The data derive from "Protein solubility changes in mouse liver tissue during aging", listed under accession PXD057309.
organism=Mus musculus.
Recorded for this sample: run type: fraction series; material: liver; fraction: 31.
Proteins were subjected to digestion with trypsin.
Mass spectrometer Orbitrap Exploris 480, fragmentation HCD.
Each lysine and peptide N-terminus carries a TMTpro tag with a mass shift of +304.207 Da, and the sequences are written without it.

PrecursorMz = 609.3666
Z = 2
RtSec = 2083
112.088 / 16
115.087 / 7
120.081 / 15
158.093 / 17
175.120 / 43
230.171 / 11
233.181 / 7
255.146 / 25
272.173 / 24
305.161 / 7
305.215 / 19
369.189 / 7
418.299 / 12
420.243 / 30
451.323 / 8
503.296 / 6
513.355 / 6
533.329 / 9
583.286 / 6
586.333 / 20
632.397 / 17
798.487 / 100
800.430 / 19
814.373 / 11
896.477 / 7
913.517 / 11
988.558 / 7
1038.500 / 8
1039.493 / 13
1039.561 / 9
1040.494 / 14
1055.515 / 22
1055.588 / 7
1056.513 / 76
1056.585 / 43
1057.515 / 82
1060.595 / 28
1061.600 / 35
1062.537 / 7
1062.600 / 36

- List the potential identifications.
  - DLVLSPNR	fairly confident, 90%

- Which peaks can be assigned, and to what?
  Imm-R-17 at 112.088, y1-17 at 158.093, y1 at 175.120, cleaved tag at 305.215, y3-17 at 369.189, b1 at 420.243, b2 at 533.329, y5 at 586.333, b3 at 632.397, y7 at 798.487

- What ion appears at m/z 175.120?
  You are looking at y1 at m/z 175.120, which corresponds to the last residue (R), charge 1+.

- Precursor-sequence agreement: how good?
  The mass error is +7.1 ppm, as the calculated m/z is 609.3623.

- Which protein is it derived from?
  Plexin-A1 (Plxna1, P70206), residues 487 to 494.

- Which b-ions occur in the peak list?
  b1, b2 and b3.